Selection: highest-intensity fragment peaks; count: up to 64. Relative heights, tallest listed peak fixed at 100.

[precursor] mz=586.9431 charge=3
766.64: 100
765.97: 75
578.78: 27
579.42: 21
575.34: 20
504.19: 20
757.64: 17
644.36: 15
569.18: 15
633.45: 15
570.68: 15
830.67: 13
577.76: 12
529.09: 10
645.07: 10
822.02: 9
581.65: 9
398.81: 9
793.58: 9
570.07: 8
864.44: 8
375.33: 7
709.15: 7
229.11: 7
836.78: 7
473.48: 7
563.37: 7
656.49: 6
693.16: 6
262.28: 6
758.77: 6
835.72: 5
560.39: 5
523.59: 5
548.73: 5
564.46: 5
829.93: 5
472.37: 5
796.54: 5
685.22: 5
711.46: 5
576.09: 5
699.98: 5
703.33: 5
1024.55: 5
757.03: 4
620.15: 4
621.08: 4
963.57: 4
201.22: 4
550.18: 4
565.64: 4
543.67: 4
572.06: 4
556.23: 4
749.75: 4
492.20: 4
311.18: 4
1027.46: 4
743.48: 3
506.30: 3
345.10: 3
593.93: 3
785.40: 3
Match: VENEFKSEYEELSR
Conf.: firm, 99%
Also possible: none found
Theoretical neutral mass: 1757.8108 Da
Bond coverage: 9 of 13
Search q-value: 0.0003
Residues the ladder does not order: N3-E4, K6-E8, S13-R14
Annotated peaks:
766.64: 100 <?>
765.97: 75 <y(12)^2>
578.78: 27 <?>
579.42: 21 <?>
575.34: 20 <?>
504.19: 20 <y(4)>
757.64: 17 <?>
644.36: 15 <y(10)^2>
569.18: 15 <?>
633.45: 15 <y(5)>
570.68: 15 <y(9)^2>
830.67: 13 <y(13)^2>
577.76: 12 <?>
529.09: 10 <?>
645.07: 10 <?>
822.02: 9 <?>
581.65: 9 <?>
398.81: 9 <y(6)^2>
793.58: 9 <?>
570.07: 8 <?>
864.44: 8 <?>
375.33: 7 <y(3)>
709.15: 7 <?>
229.11: 7 <b(2)>
836.78: 7 <?>
473.48: 7 <?>
563.37: 7 <?>
656.49: 6 <?>
693.16: 6 <?>
262.28: 6 <y(2)>
758.77: 6 <?>
835.72: 5 <?>
560.39: 5 <?>
523.59: 5 <?>
548.73: 5 <?>
564.46: 5 <?>
829.93: 5 <?>
472.37: 5 <b(4)>
796.54: 5 <y(6)>
685.22: 5 <?>
711.46: 5 <?>
576.09: 5 <?>
699.98: 5 <?>
703.33: 5 <?>
1024.55: 5 <?>
757.03: 4 <?>
620.15: 4 <?>
621.08: 4 <?>
963.57: 4 <b(8)>
201.22: 4 <a(2)>
550.18: 4 <?>
565.64: 4 <?>
543.67: 4 <?>
572.06: 4 <?>
556.23: 4 <?>
749.75: 4 <?>
492.20: 4 <?>
311.18: 4 <?>
1027.46: 4 <?>
743.48: 3 <?>
506.30: 3 <?>
345.10: 3 <?>
593.93: 3 <?>
785.40: 3 <?>

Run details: Species listed for the study: Mus musculus and Rattus norvegicus. Protease used: trypsin. The fragment scans are low resolution (about ±0.5 m/z).